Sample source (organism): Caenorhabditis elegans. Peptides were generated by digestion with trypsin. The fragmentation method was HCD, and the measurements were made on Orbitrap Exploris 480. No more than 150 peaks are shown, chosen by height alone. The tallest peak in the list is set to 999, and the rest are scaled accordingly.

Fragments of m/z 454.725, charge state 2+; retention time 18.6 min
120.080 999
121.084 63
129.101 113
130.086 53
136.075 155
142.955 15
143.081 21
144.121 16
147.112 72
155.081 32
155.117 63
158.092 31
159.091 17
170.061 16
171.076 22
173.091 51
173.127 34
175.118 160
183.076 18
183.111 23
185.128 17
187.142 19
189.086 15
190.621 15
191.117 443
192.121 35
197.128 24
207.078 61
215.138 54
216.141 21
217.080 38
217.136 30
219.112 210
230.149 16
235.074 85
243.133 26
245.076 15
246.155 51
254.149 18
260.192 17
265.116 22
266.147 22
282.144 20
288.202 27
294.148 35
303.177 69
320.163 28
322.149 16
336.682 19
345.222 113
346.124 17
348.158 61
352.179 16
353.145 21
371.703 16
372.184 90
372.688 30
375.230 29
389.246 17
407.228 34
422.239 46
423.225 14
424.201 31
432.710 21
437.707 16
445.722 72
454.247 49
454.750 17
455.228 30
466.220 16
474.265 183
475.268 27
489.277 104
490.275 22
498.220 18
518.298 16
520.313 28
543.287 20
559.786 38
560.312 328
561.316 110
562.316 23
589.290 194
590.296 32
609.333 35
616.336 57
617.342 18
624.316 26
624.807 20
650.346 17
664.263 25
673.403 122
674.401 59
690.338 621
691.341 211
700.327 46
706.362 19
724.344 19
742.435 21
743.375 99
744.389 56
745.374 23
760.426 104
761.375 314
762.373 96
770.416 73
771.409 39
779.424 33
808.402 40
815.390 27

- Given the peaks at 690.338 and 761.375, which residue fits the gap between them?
  Taking the difference yields 71.037, in agreement with alanine (A), residue mass 71.037.

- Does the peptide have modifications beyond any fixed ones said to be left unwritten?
  No, none to report.

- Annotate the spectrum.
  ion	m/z
y1	175.118
y2	246.155
y3	345.222
y4	474.265
y5	589.290
y6	690.338
y7	761.375
b2	219.112
b3	320.163
y1-17	158.092
y7-18^2	372.184
a2	191.117
p-18^2	445.722
AT-18 internal	155.081
AT internal	173.091
TD-28 internal	189.086
TD internal	217.080
DE internal	245.076
TDE internal	346.124
imm. F	120.080
imm. F isotope	121.084
a2 isotope	192.121
y7-18^2 isotope	372.688
y4 isotope	475.268
y5 isotope	590.296
y6 isotope	691.341
y7 isotope	762.373

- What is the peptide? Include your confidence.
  {"FATDEVAR": 0.90}